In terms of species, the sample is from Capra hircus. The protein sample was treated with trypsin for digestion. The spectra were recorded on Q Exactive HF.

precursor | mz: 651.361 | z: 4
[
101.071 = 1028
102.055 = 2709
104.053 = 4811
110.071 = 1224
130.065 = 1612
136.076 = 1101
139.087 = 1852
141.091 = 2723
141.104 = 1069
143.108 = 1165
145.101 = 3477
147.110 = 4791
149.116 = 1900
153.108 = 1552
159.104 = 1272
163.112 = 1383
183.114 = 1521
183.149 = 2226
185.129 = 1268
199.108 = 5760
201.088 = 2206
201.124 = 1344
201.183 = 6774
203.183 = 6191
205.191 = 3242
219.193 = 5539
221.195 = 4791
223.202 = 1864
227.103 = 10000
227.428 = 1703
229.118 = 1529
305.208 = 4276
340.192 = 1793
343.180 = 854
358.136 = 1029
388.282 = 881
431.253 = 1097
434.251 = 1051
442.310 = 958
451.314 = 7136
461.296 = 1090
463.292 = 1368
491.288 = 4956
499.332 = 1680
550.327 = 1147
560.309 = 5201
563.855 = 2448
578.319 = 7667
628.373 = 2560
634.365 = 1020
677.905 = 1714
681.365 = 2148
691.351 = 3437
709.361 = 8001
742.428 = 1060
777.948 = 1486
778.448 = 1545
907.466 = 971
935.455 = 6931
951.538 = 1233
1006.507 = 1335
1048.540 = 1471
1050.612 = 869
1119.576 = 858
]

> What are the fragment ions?
451.31 y1; 442.31 y2²⁺; 499.33 y3²⁺; 563.86 y4²⁺; 628.37 y5²⁺; 677.91 y6²⁺; 742.43 y7²⁺; 777.95 y8²⁺; 491.29 b1; 578.32 b2; 709.36 b3; 935.46 b5; 1048.54 b6; 1119.58 b7; 560.31 b2-H2O; 691.35 b3-H2O; 463.29 a1; 550.33 a2; 681.37 a3; 907.47 a5; 102.06 immonium E; 104.05 immonium M; 778.45 y8²⁺ isotope

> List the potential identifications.
[+304.2054]-WSMPELAEVEENK[+304.2054]K[+304.2054] [almost certain]